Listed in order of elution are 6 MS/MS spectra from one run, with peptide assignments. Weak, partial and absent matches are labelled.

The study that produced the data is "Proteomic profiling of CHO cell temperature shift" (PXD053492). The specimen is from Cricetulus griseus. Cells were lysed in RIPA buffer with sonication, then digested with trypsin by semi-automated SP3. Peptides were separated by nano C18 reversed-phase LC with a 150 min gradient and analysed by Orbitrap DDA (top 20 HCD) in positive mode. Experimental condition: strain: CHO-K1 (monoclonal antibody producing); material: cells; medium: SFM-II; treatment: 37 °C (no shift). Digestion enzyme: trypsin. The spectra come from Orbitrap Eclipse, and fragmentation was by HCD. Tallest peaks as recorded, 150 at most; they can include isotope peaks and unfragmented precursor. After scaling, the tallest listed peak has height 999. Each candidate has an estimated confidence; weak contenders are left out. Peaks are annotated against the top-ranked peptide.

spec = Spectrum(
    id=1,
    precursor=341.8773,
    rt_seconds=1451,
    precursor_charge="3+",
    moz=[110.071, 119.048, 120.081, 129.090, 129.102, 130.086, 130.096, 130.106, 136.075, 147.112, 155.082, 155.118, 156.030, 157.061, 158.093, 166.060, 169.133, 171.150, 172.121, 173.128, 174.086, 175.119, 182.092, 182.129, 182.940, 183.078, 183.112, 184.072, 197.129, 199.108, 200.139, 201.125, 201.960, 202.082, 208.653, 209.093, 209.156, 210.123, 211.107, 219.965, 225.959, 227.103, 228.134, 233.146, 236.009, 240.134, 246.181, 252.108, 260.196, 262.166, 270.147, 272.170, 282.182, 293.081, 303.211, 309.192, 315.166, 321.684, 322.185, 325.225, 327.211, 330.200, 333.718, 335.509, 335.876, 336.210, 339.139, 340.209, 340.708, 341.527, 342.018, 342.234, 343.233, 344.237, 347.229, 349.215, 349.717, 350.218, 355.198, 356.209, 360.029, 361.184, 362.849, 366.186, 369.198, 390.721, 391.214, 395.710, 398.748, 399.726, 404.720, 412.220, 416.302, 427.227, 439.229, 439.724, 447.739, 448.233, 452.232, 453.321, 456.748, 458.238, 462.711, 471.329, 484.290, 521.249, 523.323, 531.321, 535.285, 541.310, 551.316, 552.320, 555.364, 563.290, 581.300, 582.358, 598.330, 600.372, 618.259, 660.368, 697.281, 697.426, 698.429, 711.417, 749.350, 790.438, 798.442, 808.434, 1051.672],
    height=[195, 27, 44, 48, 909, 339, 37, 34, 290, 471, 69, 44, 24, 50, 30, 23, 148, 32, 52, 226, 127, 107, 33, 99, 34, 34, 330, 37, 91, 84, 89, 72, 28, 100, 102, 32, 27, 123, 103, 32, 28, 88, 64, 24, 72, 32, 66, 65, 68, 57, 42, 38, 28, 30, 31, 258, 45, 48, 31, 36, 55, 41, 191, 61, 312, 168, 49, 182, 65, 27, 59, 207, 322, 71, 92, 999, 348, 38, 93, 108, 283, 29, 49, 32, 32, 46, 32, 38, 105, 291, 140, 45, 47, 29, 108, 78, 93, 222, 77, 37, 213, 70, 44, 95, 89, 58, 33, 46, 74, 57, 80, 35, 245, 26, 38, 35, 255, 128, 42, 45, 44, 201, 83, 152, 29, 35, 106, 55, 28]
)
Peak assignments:
y1 +K 147.112
y2 +V 246.181
y3++ +P 172.121
y4 +K 471.329
y5 +E 600.372
y6 +P 697.426
y6++ 349.215
y6+++ 233.146
y7++ +V 398.748
b2 +QV 228.134
y1-H2O 129.102
y1-NH3 130.086
y3-H2O 325.225
y4-H2O 453.321
y5-H2O 582.358
y6-H2O++ 340.209
b2-H2O 210.123
b2-NH3 211.107
b3-H2O 309.192
b5-H2O 535.285
a2 200.139
p-H2O+++ 335.876
internal-PEK 355.198
internal-PEKPV 551.316
y1-H2O isotope 130.106
p-H2O+++ isotope 336.210
y6-H2O++ isotope 340.708
y6++ isotope 349.717
y6++ 2nd isotope 350.218
internal-PEKPV isotope 552.320
y6 isotope 698.429
Sequence: QVVPEKPVK
How sure: 99%
Measured neutral mass: 1022.610 Da
Order not fixed by the main ion series: Q1-V2
Another precursor seems to contribute: INSLNHSIK (3+, m/z 342.53): y2 260.196, b3 315.166, y3 347.229, y4 484.290, y5 598.330, y6 711.417, y7 798.442

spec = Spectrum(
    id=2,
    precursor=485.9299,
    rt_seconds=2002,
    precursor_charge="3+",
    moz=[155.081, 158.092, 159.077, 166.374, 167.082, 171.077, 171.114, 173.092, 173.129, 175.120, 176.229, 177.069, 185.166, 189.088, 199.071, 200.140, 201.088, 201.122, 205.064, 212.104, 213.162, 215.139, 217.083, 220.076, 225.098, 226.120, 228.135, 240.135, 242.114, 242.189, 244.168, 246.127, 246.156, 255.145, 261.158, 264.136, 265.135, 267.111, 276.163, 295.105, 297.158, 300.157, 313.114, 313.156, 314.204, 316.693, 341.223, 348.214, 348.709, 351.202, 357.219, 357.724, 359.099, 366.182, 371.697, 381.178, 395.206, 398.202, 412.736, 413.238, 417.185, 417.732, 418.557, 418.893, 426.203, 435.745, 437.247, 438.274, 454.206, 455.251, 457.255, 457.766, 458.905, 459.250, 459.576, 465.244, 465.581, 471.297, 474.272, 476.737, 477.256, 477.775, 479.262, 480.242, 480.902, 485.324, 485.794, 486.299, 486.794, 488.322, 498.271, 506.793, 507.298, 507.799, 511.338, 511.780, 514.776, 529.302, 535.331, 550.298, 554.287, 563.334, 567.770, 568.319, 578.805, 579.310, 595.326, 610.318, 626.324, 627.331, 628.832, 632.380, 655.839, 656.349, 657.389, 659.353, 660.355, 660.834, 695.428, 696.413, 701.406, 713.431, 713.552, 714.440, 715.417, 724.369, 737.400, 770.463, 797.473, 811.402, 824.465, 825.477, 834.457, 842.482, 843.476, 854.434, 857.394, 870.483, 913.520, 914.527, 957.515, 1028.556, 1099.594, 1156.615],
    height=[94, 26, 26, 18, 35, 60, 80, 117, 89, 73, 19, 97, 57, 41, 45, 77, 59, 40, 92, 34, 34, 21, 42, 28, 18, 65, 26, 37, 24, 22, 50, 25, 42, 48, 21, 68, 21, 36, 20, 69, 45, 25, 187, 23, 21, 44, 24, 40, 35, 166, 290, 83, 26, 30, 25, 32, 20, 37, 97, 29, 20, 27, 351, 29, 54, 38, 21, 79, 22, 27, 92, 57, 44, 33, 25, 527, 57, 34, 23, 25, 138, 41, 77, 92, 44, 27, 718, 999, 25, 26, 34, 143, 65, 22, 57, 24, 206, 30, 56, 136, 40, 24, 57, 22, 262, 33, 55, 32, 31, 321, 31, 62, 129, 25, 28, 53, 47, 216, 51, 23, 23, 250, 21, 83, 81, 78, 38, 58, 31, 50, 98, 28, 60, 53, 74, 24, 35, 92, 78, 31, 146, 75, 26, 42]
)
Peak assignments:
y2 +NK 261.158
y4 +KV 488.322
y6 +PQ 713.431
y6++ 357.219
y7 +E 842.482
y8 +A 913.520
y8++ 457.255
y9++ +V 506.793
y10++ +L 563.334
b2 +ES 217.083
y4-NH3 471.297
y6-NH3 696.413
y6-NH3++ 348.709
y7-H2O 824.465
y7-H2O++ 412.736
y9-NH3++ 498.271
b2-H2O 199.071
b3-H2O 313.114
b4-H2O 426.203
a2 189.088
internal-VAE 300.157
internal-LVAE 413.238
y6++ isotope 357.724
y9++ isotope 507.298
y9++ 2nd isotope 507.799
y6 isotope 714.440
y8 isotope 914.527
Sequence: ESNLVAEPQKVNK
How sure: 99%
Measured neutral mass: 1454.768 Da
Order not fixed by the main ion series: E1-S2, P8-Q9, K10-V11, N12-K13
Another precursor seems to contribute: M(ox)GPGAASGGERPNLK (3+, m/z 486.58): b2 205.064, y8 870.483, y9 957.515, y10 1028.556, y11 1099.594, y12 1156.615

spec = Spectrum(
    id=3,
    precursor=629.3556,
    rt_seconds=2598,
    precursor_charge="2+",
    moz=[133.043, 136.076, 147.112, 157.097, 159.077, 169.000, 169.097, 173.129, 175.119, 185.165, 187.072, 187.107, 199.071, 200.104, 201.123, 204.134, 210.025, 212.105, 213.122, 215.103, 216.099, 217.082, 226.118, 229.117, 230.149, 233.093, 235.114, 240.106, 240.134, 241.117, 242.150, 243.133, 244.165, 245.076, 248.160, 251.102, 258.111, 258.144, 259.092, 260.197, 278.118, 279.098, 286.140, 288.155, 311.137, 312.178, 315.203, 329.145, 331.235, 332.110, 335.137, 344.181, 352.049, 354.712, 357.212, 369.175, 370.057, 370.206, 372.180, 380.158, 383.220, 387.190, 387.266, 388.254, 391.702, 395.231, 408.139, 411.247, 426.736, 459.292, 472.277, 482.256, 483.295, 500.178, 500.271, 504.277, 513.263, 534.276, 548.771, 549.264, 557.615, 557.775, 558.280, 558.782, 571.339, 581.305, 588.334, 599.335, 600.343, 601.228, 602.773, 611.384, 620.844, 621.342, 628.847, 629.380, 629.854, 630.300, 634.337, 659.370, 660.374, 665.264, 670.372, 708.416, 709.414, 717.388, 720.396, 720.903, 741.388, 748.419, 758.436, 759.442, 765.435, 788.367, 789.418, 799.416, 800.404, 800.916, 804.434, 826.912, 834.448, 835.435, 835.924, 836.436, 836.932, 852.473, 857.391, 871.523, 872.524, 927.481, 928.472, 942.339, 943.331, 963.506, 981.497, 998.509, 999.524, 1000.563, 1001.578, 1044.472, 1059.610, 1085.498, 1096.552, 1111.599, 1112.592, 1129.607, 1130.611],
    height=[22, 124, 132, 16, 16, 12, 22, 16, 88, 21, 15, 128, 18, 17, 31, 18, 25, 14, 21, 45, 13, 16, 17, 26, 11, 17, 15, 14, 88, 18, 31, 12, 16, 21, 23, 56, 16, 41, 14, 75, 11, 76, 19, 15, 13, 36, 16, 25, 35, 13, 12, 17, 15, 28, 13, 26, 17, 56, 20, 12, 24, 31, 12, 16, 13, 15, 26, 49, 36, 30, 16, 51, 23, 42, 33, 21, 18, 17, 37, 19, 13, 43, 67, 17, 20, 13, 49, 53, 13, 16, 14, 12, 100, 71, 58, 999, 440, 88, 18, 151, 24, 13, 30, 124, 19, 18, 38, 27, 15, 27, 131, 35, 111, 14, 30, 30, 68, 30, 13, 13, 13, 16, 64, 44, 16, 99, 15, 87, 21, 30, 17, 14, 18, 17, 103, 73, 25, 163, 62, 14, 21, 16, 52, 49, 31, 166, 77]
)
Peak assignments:
y1 +K 147.112
y2 +I 260.197
y3 +A 331.235
y4 +Q 459.292
y5 +E 588.334
y6 +A 659.370
y7 +V 758.436
y8 +L 871.523
y9 +E 1000.563
y10 +E 1129.607
b2 +KE 258.144
b3 +E 387.190
b4 +L 500.271
b5 +V 599.335
b6 +A 670.372
b7 +E 799.416
b8 +Q 927.481
b9 +A 998.509
b10 +I 1111.599
b2-H2O 240.134
b2-NH3 241.117
b3-H2O 369.175
b4-H2O 482.256
b7-NH3++ 391.702
b9-NH3 981.497
a2 230.149
a4 472.277
p-NH3++ 620.844
internal-QA 200.104
internal-EL 243.133
internal-EE 259.092
internal-AEQ-H2O 311.137
internal-AEQ 329.145
b5 isotope 600.343
p-NH3++ isotope 621.342
y6 isotope 660.374
y7 isotope 759.442
y8 isotope 872.524
y10 isotope 1130.611
Sequence: KEELVAEQAIK
How sure: 50%
Other possibilities: KEELVAEQALK, probability 50%
These differ only by I and L, which have the same mass.
Measured neutral mass: 1256.697 Da

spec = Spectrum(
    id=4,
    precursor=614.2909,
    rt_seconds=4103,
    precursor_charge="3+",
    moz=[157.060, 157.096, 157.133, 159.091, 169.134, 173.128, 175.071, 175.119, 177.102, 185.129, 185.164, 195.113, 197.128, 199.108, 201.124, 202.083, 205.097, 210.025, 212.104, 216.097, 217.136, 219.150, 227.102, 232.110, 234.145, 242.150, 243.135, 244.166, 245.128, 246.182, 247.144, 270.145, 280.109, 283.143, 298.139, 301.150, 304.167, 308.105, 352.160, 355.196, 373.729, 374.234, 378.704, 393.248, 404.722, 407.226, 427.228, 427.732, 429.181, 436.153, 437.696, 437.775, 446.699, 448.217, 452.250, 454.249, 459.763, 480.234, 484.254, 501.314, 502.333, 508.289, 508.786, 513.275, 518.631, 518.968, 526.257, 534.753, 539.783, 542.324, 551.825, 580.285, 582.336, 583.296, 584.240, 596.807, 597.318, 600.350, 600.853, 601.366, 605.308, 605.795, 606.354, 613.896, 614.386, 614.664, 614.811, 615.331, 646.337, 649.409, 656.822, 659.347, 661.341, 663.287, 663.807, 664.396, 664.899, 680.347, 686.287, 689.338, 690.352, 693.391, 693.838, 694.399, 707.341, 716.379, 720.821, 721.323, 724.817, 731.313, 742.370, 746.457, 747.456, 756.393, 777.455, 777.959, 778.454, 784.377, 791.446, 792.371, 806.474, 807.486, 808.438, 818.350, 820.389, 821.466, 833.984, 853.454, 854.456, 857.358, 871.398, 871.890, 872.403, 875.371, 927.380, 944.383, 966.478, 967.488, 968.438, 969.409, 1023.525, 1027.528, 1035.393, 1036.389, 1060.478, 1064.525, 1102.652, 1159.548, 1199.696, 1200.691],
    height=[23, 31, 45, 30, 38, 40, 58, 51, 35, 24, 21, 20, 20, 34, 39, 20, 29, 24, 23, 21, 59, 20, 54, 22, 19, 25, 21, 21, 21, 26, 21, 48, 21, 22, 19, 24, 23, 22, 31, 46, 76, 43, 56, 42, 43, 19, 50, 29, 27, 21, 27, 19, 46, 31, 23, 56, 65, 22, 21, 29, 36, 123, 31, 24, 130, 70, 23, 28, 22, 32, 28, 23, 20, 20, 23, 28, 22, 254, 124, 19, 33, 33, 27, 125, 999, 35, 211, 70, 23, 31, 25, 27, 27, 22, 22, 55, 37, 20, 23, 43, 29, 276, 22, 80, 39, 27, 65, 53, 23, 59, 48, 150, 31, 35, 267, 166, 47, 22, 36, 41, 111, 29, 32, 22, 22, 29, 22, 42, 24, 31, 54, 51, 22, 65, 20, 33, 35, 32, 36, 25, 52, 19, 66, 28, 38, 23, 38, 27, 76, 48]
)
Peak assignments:
y2 +VK 246.182
y3 +F 393.248
y3++ 197.128
y5 +NV 606.354
y6 +S 693.391
y7 +I 806.474
y9 +GC(cam) 1023.525
b6 584.240
b7 +F 731.313
b8 +S 818.350
b9 +G 875.371
b10 +C(cam) 1035.393
b14++ 724.817
b9-H2O 857.358
b9-H2O++ 429.181
y6 isotope 694.399
b10 isotope 1036.389
Sequence: SGTSHNFSGC(cam)ISNVFVK
How sure: 99%
Measured neutral mass: 1839.851 Da
Order not fixed by the main ion series: S1-N6, N13-V14, V16-K17

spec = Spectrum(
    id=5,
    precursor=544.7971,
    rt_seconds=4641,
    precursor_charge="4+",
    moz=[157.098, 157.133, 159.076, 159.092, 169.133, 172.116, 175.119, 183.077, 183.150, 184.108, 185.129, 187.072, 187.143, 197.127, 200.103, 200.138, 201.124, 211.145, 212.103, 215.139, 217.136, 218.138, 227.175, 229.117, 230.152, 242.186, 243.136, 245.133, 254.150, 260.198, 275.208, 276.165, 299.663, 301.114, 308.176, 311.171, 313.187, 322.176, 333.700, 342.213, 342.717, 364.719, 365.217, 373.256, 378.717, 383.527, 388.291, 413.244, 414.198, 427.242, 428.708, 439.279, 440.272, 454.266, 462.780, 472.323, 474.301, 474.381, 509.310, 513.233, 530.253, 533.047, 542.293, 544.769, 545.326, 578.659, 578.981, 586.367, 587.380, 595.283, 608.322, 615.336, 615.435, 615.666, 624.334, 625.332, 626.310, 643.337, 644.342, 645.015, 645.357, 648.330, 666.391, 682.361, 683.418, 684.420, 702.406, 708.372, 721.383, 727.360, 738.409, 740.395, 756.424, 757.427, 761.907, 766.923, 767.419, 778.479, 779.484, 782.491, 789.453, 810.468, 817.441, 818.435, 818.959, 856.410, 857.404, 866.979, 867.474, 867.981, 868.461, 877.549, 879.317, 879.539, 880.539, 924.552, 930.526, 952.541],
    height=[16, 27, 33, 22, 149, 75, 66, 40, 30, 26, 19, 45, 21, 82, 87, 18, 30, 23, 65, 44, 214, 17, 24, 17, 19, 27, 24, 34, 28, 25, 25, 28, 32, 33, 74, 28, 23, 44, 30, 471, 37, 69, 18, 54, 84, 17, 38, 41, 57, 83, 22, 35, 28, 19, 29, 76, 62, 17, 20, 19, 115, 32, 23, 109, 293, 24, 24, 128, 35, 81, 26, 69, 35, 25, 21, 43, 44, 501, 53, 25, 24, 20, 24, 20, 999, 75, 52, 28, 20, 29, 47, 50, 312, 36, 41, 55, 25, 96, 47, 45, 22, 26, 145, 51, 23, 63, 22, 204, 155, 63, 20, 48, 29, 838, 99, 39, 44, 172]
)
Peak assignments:
y2 +KK 275.208
y3 +I 388.291
y6 +YNI 778.479
y7 +V 877.549
y7++ 439.279
y11+++ 427.242
y13++ +KD 761.907
y15++ +PL 866.979
b2 +ML 245.133
a2 217.136
a2 isotope 218.138
y6 isotope 779.484
y15++ isotope 867.474
y15++ 2nd isotope 867.981
Sequence: MLAQPLKDSDAEVYNIIKK
How sure: 90%
Measured neutral mass: 2175.159 Da
Order not fixed by the main ion series: M1-L2, A3-Q4, P5-L6, K7-D8, S9-E12, Y14-I16
Another precursor seems to contribute: TKDGQILPVPNVVVR (3+, m/z 545.66): y1 175.119, b2 230.152, y3 373.256, y4 472.323, b5 530.253, y5 586.367, b6 643.337, y6 683.418, b7 756.424, y7 782.491, y8 879.539, b9 952.541

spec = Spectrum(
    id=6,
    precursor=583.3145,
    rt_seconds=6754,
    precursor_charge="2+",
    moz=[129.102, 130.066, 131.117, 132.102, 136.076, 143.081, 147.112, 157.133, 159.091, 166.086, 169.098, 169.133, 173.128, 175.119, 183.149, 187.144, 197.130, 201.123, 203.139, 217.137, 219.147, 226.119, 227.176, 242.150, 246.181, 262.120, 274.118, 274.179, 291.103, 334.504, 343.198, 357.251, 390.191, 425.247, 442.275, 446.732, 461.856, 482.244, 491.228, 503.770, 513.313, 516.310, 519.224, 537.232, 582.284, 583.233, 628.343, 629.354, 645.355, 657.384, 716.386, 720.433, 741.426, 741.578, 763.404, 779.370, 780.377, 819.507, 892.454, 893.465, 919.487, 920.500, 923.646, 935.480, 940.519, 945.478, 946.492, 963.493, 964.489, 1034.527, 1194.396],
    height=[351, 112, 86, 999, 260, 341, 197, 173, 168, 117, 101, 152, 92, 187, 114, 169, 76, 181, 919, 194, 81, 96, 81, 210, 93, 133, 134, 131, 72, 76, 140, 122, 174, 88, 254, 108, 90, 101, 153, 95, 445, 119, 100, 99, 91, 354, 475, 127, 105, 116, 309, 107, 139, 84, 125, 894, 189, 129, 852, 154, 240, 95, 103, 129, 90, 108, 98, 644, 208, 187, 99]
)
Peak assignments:
y1 +L 132.102
y2 +A 203.139
y3 +A 274.179
b3 +KVD 343.198
b6 +YSW 779.370
b6++ 390.191
b7 +L 892.454
b7++ 446.732
b8 +A 963.493
b8++ 482.244
b9 +A 1034.527
b8-H2O 945.478
internal-AA 143.081
internal-SW 274.118
imm(Y) 136.076
imm(W) 159.091
b6 isotope 780.377
b8 isotope 964.489
Sequence: KVDYSWLAAL
How sure: 99%
Measured neutral mass: 1164.614 Da
Order not fixed by the main ion series: K1-D3, Y4-W6